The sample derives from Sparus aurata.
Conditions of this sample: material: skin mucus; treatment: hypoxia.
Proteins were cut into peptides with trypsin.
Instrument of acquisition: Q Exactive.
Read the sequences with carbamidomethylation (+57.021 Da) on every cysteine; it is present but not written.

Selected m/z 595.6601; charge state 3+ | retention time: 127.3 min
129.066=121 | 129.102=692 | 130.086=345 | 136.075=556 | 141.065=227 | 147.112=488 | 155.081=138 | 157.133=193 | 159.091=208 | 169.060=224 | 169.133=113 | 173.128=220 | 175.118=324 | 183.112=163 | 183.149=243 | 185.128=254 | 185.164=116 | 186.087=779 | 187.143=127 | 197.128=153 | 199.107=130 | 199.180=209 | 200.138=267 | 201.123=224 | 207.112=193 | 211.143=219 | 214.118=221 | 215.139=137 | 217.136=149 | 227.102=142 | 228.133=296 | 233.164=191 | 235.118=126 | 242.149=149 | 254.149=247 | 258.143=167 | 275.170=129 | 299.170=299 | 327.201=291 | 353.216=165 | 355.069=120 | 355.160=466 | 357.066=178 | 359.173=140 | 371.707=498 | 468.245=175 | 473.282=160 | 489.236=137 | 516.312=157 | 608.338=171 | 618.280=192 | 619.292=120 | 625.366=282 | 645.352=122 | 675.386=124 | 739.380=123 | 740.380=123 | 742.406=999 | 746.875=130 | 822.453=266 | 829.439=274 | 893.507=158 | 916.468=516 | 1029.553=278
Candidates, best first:
1. ANIVNLMLSSPEQIQK	99%
PTMs: none | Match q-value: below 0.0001
Peak labels: 129.10 y1-H2O; 130.09 y1-NH3; 147.11 y1; 169.06 b2-NH3; 186.09 b2; 258.14 y2-NH3; 275.17 y2; 299.17 b3; 327.20 NIV internal; 355.16 PEQ internal; 359.17 NLM internal; 371.71 y6 2+; 468.25 PEQI internal; 516.31 y4; 608.34 b6-NH3; 625.37 b6; 645.35 y5; 739.38 b7-NH3; 742.41 y6; 829.44 y7; 916.47 y8; 1029.55 y9